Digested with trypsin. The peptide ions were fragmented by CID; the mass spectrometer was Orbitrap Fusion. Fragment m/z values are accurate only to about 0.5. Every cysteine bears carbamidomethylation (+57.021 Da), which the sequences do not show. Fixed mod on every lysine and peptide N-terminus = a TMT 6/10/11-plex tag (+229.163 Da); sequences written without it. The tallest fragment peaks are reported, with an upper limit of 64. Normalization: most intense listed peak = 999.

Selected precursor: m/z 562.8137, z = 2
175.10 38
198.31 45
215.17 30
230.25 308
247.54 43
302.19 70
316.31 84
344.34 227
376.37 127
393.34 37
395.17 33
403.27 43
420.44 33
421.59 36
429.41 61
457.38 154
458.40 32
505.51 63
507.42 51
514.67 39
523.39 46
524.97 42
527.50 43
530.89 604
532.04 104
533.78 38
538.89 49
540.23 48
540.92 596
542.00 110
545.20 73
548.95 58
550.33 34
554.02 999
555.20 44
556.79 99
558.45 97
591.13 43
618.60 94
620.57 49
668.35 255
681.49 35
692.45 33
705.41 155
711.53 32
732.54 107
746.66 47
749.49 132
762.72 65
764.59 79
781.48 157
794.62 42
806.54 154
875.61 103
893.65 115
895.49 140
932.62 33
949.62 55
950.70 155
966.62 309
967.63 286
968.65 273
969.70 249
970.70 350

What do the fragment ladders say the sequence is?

The precursor at m/z 562.8137 with charge 2+ has a neutral mass of 1123.613 Da.

Take water plus a proton (19.018) as the start and read the y series from the C-terminus:
y1 175.10: +156.08 = R
y 420.44: +245.34 = possibly M + N
y 668.35: +247.91 = possibly F + T, or M(+15.99) + T
y 781.48: +113.13 = L/I
Gap from the last y ion to MH+: 343.14 = N with the terminal +229.16

b ladder as read from the N-terminus, with a proton (1.007) as the base:
b1 344.34: +343.33 = N with the terminal +229.16
b2 457.38: +113.04 = L/I
b3 558.45: +101.07 = T
b4 705.41: +146.96 = F
b5 806.54: +101.13 = T
b6 893.65: +87.11 = S
b7 950.70: +57.05 = G
Final b -> MH+ less water: 155.91 = R

The peptide comes out as NITFTSGR, calculated mass 1123.619 Da. Telling L from I takes more than these masses.

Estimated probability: 99%
Marked peaks:
175.10	y1
215.17	y2-NH3
302.19	y3-NH3
316.31	a1
344.34	b1
403.27	y4-NH3
420.44	y4
429.41	a2
457.38	b2
458.40	b2 iso1
550.33	y5-NH3
554.02	precursor-H2O++
558.45	b3
668.35	y6
705.41	b4
781.48	y7
806.54	b5
875.61	b6-H2O
893.65	b6
932.62	b7-H2O
950.70	b7